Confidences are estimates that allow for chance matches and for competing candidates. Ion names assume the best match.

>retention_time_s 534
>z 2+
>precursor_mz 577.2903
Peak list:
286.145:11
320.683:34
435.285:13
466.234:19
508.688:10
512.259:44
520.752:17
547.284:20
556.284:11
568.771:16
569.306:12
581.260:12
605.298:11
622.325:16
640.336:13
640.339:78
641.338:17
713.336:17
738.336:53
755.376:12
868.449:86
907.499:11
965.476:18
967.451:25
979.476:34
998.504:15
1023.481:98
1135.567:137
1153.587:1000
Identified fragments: 1153.59 -> precursor+ | 1023.48 -> y(9)-NH3+ | 868.45 -> y(7)+ | 738.34 -> y(6)-NH3+ | 979.48 -> b(9)+ | 965.48 -> y(8)-H2O+ | 520.75 -> y(9)++ | 568.77 -> precursor-NH3++ | 622.33 -> y(5)-H2O+ | 640.34 -> y(5)+ | 755.38 -> y(6)+ | 286.15 -> b(3)+
First choice: IGDIDGHRDR
Match probability: 90%
Chemical formula: C46H76N18O17 | Share of listed intensity explained: 74% | Cleavages seen: 5 of 9 | Precursor neutral mass: 1152.566 Da

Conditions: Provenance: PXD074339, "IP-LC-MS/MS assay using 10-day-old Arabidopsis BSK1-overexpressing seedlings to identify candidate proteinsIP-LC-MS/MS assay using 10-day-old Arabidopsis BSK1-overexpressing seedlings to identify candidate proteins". Sample origin: Arabidopsis thaliana. Sample conditions: material: seedlings; time: 10 days; extract: anti-GFP immunoprecipitation. The peptides come from proteins digested with trypsin. Tandem mass spectra were obtained on timsTOF Pro by means of CID fragmentation.